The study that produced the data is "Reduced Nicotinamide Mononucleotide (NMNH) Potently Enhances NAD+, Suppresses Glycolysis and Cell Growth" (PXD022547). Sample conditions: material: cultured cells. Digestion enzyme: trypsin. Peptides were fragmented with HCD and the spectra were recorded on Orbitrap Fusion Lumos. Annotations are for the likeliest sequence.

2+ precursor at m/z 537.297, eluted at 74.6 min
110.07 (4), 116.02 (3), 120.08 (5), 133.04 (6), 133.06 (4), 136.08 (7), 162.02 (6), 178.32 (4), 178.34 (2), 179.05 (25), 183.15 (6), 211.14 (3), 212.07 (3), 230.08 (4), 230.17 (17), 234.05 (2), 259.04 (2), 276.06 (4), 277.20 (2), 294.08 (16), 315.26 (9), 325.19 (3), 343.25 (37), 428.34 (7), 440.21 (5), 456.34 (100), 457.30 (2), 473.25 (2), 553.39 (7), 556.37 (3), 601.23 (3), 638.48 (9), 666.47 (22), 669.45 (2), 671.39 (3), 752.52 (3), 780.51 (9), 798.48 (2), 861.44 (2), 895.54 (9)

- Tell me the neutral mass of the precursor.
  The m/z less the proton mass (1.00728), all multiplied by 2, is 1072.579 Da.

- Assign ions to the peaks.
  y1+ 179.05; y2+ 294.08; b1+ 343.25; b2+ 456.34; b3+ 553.39; b4+ 666.47; b5+ 780.51; b6+ 895.54; y2-H2O+ 276.06; y5-NH3+ 601.23; a1+ 315.26; a2+ 428.34; a4+ 638.48; a5+ 752.52; int. LP-CO 183.15; int. LP 211.14; int. ND 230.08; int. PLN 325.19; int. PLND 440.21; Imm-C(cam) 133.04; intact tag 230.17

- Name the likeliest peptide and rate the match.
  [TMT6plex]-LLPLNDC[Carbamidomethyl]
Confidence: very high

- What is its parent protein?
  Cofilin-2 (CFL2, Q9Y281), residues 74 to 80.

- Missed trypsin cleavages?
  None.